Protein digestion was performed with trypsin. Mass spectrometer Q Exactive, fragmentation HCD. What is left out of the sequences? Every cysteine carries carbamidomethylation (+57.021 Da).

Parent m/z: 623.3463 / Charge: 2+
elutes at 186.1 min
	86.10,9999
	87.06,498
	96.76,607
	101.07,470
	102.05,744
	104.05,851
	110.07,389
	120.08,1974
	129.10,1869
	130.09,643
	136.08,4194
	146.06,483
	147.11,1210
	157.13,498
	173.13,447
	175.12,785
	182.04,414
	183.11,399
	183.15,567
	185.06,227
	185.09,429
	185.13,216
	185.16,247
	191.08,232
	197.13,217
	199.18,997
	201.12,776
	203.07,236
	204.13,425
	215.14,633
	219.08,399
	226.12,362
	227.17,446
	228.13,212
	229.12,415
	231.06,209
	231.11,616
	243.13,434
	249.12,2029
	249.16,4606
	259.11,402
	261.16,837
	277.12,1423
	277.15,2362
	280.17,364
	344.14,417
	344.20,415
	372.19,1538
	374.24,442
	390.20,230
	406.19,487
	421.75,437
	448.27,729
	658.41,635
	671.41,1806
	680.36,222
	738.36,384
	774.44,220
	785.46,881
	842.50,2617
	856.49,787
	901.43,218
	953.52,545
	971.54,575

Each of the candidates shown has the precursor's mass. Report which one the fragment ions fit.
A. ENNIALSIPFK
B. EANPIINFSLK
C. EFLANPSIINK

Choose C, EFLANPSIINK. Matched fragment ions of the b and y series: 1 for A, 1 for B and 8 for C.

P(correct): 0.99
Labelled peaks:
| m/z | ion |
|---|---|
| 86.10 | imm. L/I |
| 87.06 | imm. N |
| 102.05 | a_1 |
| 120.08 | imm. F |
| 129.10 | y_1-H2O |
| 130.09 | y_1-NH3 |
| 147.11 | y_1 |
| 157.13 | internal LA-CO |
| 173.13 | internal SI-CO |
| 183.11 | internal SI-H2O |
| 185.09 | internal PS |
| 185.13 | internal LA |
| 199.18 | internal II-CO |
| 201.12 | internal SI |
| 227.17 | internal II |
| 228.13 | internal IN |
| 249.12 | a_2 |
| 259.11 | b_2-H2O |
| 261.16 | y_2 |
| 277.12 | b_2 |
| 372.19 | b_3-H2O |
| 374.24 | y_3 |
| 390.20 | b_3 |
| 671.41 | y_6 |
| 785.46 | y_7 |
| 856.49 | y_8 |